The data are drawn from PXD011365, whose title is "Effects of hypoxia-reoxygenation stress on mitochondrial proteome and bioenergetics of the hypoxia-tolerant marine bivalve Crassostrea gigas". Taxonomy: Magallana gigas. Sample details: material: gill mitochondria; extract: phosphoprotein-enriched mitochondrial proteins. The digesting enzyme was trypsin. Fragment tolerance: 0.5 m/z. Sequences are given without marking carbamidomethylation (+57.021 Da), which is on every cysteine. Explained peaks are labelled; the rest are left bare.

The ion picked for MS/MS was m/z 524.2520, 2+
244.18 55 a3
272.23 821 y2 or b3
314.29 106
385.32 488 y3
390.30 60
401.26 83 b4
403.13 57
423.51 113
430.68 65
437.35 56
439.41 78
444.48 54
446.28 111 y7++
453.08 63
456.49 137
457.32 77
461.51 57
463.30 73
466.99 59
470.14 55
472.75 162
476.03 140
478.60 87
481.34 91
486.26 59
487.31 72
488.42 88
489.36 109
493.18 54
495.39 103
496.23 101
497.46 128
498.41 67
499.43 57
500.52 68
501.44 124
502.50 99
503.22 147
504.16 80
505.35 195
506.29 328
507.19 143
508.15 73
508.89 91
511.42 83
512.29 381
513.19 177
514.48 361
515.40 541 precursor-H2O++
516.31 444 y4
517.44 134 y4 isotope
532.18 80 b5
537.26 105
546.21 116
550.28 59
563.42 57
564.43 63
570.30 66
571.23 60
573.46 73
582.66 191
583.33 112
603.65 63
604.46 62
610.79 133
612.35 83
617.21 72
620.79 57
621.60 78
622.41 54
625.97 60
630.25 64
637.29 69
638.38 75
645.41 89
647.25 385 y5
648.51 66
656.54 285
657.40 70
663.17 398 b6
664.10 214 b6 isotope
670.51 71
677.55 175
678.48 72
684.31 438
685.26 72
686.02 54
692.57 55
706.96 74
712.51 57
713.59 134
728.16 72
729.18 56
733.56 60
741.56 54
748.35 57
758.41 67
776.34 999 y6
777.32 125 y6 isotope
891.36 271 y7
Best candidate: GVDEMMIPR, almost certain
PTMs: none
Formula: C43H74N12O14S2
Mass error: +0.5 ppm
Bond coverage: 5 of 8
Neutral mass: 1046.489 Da
Order not fixed by the main ion series: G1-V2, I7-R9